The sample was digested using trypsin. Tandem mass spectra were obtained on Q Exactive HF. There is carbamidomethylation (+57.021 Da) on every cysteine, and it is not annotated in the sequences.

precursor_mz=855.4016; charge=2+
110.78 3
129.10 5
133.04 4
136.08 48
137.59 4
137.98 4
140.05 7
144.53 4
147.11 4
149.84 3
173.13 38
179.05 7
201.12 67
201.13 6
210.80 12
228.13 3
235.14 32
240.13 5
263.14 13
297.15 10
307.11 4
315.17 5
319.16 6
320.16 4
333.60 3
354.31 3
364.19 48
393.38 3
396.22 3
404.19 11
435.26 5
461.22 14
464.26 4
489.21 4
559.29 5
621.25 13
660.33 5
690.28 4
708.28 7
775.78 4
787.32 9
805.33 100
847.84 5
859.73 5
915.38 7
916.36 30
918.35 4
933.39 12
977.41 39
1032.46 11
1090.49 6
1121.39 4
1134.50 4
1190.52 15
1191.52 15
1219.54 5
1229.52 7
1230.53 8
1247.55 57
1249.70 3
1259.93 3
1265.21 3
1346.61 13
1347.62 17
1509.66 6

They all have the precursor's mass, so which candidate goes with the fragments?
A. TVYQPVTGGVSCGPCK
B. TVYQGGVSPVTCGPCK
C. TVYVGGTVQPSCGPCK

Choice C, TVYVGGTVQPSCGPCK. Matches (b and y ions) = 9 for A, 8 for B and 14 for C.

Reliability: 0.99
Assignments: 147.11 = y1, 404.19 = y3, 461.22 = y4, 621.25 = y5, 708.28 = y6, 805.33 = y7, 933.39 = y8, 1032.46 = y9, 1190.52 = y11, 1247.55 = y12, 1346.61 = y13, 1509.66 = y14, 201.12 = b2, 364.19 = b3, 129.10 = y1-H2O, 787.32 = y7-H2O, 915.38 = y8-H2O, 916.36 = y8-NH3, 1230.53 = y12-NH3, 559.29 = b6-H2O, 660.33 = b7-H2O, 173.13 = a2, 228.13 = int VQ, 235.14 = int VY-CO, 263.14 = int VY, 315.17 = int VGGT, 320.16 = int YVG, 133.04 = imm(C(cam)), 136.08 = imm(Y), 1191.52 = y11 M+1, 1347.62 = y13 M+1